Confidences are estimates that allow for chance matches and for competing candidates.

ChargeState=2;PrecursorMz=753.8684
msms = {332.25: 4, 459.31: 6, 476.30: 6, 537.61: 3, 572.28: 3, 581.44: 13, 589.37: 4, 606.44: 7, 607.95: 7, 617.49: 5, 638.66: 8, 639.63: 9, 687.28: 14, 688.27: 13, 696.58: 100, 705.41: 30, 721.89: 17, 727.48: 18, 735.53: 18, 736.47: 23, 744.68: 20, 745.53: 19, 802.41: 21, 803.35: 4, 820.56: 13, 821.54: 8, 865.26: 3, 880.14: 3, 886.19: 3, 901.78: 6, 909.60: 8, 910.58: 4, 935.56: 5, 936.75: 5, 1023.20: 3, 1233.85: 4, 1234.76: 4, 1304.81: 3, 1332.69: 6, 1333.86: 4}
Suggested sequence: DVSNRDDVFNAVR, probability 0.99
Molecular formula: C62H99N21O23 | Calculated monoisotopic mass: 1505.7223 Da | Mass error: -0.0 ppm | Matched intensity: 55% | Bond coverage: 8 of 12 | Precursor neutral mass: 1505.722 Da | Termini: one end was not made by the enzyme
Labelled peaks:
ion	m/z
y4+	459.31
b5+	572.28
y5-NH3+	589.37
y5+	606.44
b11++	617.49
b6+	687.28
y12++	696.58
y6+	705.41
prec-H2O++	744.68
b7+	802.41
b7+ M+1	803.35
y7+	820.56
y7+ M+1	821.54
y8+	935.56
b12+	1332.69
b12+ M+1	1333.86

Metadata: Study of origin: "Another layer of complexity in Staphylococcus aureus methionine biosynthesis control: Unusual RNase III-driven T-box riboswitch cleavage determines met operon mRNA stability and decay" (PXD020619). Organism of origin: Staphylococcus aureus subsp. aureus str. Newman. Proteins were proteolysed with trypsin. Fragment tolerance: 0.5 m/z.